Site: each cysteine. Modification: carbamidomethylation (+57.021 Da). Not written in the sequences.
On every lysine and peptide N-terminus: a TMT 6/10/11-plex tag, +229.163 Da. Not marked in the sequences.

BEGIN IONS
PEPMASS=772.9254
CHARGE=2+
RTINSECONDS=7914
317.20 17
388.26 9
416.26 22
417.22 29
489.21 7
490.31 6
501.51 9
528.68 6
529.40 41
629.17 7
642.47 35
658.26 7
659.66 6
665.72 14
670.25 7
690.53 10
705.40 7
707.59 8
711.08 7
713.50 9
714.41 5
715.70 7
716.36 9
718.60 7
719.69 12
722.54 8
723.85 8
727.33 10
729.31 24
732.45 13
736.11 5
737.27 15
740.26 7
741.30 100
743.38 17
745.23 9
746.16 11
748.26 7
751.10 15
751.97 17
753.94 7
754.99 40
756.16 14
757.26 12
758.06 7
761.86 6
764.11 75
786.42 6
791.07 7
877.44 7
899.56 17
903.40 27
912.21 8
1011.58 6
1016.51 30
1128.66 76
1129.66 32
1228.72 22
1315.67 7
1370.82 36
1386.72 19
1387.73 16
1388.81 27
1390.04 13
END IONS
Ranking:
#1 SVLLEQNDLER (confidence 99%)
Modifications: only the fixed ones
Elemental formula: C63[13C]4H114N17[15N]O23
Theoretical neutral mass: 1543.8409 Da
Mass error: -3.0 ppm
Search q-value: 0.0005
Precursor neutral mass: 1543.836 Da
Cleavage: one end was not made by the enzyme
Order not shown by the fragments: E5-Q6, N7-D8, L9-E10
Ion assignments:
ion	m/z
b8	1128.66
prec-H2O^2	764.11
b3	529.40
b10	1370.82
b4	642.47
y8	1016.51
y3	417.22
y7	903.40
y10	1228.72
b2	416.26
b6	899.56
b1	317.20
a3	501.51
a2	388.26

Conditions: The sample was obtained from Rattus norvegicus. The sample: strain: Han Wistar (RjHan:WI); time: 12 weeks on diet; diet: CDAA and CSAA animals mixed in one TMT plex. The protein sample was treated with trypsin for digestion. Recorded with CID fragmentation (instrument: Orbitrap Fusion Lumos). Low-resolution MS/MS; allow 0.5 m/z on fragment masses.